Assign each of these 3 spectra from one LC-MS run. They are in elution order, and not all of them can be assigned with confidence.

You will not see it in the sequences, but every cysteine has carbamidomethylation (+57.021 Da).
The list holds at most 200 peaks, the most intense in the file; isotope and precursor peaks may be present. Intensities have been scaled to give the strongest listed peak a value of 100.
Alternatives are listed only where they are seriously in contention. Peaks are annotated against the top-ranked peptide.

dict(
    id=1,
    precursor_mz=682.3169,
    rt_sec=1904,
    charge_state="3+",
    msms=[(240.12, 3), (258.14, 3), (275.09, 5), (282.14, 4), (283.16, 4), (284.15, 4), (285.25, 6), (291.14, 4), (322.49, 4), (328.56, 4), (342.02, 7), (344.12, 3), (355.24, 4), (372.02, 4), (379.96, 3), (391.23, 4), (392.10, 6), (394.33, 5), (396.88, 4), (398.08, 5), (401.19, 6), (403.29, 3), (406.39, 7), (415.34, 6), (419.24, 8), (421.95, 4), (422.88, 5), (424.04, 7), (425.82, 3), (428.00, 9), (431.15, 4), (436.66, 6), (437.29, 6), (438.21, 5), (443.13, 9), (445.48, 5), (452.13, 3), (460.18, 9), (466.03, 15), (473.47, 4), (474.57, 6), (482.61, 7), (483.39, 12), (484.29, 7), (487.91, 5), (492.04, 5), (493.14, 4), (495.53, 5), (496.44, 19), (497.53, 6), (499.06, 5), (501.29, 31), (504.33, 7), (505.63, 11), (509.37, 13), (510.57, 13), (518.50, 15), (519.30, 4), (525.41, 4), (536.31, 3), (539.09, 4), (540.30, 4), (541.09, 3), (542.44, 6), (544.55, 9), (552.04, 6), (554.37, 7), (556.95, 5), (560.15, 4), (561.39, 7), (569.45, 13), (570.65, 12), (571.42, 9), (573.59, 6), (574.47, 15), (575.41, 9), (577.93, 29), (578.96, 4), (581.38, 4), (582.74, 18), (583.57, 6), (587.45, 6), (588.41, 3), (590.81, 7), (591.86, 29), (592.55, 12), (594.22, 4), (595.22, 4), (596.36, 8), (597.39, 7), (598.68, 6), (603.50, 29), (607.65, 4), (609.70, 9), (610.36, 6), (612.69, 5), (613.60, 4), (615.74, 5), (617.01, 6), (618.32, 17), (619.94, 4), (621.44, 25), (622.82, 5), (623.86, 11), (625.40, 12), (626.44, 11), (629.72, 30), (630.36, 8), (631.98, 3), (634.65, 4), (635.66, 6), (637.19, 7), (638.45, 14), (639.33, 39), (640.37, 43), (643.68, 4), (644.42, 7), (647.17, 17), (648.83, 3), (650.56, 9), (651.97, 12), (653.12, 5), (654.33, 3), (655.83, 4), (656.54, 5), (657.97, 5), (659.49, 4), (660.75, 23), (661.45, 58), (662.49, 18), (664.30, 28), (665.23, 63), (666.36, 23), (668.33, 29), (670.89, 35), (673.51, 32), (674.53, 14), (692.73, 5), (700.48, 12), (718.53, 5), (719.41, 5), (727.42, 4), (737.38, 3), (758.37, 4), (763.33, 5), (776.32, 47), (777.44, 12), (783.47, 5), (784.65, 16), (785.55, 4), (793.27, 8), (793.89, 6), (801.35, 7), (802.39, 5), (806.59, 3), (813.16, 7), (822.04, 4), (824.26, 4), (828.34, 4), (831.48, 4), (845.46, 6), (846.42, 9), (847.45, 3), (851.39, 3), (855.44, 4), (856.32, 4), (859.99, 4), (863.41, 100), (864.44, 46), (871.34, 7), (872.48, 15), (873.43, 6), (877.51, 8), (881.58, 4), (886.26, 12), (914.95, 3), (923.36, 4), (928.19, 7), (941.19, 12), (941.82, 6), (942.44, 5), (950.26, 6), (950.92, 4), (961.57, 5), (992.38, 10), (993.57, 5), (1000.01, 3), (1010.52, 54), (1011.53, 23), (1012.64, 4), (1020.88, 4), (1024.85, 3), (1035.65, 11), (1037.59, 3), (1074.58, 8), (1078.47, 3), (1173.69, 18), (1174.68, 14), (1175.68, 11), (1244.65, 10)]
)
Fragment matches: y3 +QQK 403.29; y4 +G 460.18; y5 +N 574.47; y6 +S 661.45; y7 +D 776.32; y8 +S 863.41; y9 +F 1010.52; y10 +Y 1173.69; y11 +A 1244.65; y12 2+ +T 673.51; b5 700.48; b6 +T 801.35; b7 +A 872.48; b8 +Y 1035.65; b8 2+ 518.50; b9 2+ +F 591.86; b15 2+ 886.26; b16-H2O 2+ 941.19; y6 iso1 662.49; y7 iso1 777.44; b6 iso1 802.39; y8 iso1 864.44; b7 iso1 873.43; y9 iso1 1011.53; y10 iso1 1174.68
What it could be: {"DRK[+43.0058]QETAYFSDSNGQQK": "50%", "[+43.0058]-DRKQETAYFSDSNGQQK": "25%"}
Localization is not certain.

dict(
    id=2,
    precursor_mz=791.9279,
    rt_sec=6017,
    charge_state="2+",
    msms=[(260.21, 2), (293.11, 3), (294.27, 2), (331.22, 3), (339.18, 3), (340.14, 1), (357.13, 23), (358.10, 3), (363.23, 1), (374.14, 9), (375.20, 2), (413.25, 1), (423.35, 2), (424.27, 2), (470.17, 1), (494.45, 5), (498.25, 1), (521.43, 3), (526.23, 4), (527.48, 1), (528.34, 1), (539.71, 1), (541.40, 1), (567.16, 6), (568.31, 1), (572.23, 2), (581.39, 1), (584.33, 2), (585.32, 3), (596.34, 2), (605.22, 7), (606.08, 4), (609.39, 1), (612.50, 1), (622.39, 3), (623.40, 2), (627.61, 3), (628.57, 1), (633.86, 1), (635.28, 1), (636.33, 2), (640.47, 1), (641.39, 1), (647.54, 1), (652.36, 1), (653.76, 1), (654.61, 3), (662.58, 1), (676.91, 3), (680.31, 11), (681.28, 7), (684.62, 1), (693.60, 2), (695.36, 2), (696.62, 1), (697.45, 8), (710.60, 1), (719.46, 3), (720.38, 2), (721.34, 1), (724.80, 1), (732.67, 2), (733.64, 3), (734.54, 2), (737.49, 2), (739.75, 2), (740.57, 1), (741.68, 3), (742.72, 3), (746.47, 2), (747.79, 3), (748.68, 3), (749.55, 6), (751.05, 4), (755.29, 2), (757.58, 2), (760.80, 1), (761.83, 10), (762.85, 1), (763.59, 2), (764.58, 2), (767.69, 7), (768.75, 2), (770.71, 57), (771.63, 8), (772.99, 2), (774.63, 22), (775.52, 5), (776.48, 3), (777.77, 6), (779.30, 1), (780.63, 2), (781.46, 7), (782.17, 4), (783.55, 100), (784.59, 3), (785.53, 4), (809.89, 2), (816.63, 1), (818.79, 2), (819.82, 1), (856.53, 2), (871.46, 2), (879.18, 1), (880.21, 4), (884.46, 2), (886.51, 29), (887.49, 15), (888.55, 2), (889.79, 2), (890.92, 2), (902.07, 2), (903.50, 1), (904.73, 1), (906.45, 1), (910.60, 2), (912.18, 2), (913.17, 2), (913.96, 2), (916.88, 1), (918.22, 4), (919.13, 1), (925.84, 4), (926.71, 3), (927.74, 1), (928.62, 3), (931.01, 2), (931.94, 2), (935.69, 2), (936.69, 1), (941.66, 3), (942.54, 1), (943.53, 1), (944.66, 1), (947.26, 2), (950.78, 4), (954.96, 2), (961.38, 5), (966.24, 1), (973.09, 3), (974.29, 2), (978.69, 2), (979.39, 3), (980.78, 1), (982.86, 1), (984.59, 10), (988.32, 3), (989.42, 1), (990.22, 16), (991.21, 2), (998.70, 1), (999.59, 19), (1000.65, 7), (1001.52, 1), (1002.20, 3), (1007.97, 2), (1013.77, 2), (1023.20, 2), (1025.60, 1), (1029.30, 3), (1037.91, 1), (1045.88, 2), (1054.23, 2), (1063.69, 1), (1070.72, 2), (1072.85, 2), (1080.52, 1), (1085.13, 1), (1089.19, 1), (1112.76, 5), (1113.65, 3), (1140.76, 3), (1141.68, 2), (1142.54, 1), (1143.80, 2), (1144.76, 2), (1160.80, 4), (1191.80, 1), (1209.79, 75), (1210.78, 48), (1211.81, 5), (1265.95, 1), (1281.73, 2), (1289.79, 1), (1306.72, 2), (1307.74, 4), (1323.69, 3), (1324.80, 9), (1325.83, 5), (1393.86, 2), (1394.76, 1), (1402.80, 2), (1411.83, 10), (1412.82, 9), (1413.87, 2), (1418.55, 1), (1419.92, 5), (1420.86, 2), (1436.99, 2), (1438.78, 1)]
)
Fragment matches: y2 +LK 260.21; y3 +Y 423.35; y4 +A 494.45; y5 +Q 622.39; y6 +Y 785.53; y7 +T 886.51; y8 +L 999.59; y9 +L 1112.76; y10 +P 1209.79; y11 +D 1324.80; y12 +S 1411.83; b3 +[+43.0058]-KSD 374.14; b5 +PL 584.33; b6 +L 697.45; b11 1323.69; y11-NH3 1307.74; y12-H2O 1393.86; b3-NH3 357.13; b6-NH3 680.31; b7-NH3 781.46; b3-NH3 iso1 358.10; b3 iso1 375.20; y7 iso1 887.49; y8 iso1 1000.65; y9 iso1 1113.65; y10 iso1 1210.78; y11 iso1 1325.83; y12 iso1 1412.82
What it could be: {"[+43.0058]-KSDPLLTYQAYLK": "80%", "K[+43.0058]SDPLLTYQAYLK": "10%"}
Localization is not certain.

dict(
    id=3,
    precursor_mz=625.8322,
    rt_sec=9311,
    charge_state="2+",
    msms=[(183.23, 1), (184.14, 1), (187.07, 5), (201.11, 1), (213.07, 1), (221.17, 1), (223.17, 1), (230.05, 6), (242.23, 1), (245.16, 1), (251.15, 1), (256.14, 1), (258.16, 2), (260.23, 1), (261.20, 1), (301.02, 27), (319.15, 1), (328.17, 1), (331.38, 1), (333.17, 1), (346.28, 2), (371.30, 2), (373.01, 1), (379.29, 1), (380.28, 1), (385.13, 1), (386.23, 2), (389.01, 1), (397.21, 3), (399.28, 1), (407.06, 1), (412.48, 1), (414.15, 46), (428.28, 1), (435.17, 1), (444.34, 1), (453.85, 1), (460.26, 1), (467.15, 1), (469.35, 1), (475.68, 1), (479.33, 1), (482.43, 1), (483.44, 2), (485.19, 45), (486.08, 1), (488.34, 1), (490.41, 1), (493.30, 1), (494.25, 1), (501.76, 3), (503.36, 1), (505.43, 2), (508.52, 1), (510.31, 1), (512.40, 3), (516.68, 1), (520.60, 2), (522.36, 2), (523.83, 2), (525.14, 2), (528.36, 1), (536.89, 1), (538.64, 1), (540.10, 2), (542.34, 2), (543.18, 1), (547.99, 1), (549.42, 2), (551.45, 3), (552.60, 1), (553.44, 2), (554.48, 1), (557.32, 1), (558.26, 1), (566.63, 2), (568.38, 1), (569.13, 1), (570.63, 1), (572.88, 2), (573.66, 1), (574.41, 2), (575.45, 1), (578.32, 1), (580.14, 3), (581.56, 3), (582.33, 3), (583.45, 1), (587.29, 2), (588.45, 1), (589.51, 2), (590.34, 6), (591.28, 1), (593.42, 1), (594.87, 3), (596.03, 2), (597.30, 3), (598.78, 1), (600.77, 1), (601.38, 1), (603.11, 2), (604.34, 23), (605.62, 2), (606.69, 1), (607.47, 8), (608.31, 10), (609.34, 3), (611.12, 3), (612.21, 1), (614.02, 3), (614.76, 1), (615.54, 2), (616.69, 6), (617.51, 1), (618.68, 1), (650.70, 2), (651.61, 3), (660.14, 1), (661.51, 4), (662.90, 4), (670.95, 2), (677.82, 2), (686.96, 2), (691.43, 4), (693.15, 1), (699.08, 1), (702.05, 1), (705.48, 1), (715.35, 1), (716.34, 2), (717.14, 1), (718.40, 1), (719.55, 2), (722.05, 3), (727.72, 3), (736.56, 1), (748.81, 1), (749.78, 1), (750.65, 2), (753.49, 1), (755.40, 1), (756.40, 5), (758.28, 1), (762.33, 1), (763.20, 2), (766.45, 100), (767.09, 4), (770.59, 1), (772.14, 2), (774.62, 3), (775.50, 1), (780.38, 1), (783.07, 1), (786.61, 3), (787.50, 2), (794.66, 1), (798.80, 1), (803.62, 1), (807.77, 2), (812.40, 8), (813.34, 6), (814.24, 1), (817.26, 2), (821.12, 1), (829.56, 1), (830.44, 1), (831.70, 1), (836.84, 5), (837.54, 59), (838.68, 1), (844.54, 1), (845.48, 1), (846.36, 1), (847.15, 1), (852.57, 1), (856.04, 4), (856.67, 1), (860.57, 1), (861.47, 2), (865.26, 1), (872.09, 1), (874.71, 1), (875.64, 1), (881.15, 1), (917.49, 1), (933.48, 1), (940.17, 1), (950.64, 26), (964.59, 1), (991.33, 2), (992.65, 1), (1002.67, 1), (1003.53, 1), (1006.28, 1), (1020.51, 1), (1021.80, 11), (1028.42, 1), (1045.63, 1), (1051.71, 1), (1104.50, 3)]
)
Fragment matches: y6 766.45; y7 +A 837.54; y8 +L 950.64; y9 +A 1021.80; b1 +[+43.0058]-W 230.05; b2 +A 301.02; b3 +L 414.15; b4 +A 485.19; b5 +P 582.33; b8 +FDF 991.33; b9 +L 1104.50; b4 iso1 486.08; b5 iso1 583.45; y7 iso1 838.68
What it could be: {"[+43.0058]-WALAPFDFLK": "90%"}

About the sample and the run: Sample source (organism): Bacillus subtilis subsp. subtilis str. 168. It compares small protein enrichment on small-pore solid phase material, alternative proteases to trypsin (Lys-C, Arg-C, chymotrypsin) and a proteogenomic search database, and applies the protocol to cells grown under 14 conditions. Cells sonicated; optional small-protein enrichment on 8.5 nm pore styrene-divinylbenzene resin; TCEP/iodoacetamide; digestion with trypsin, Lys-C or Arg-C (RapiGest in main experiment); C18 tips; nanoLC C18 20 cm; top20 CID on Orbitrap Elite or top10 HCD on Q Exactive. Proteins were cut into peptides with trypsin. Fragmentation was carried out by CID. Expect fragment mass errors of up to 0.5 m/z.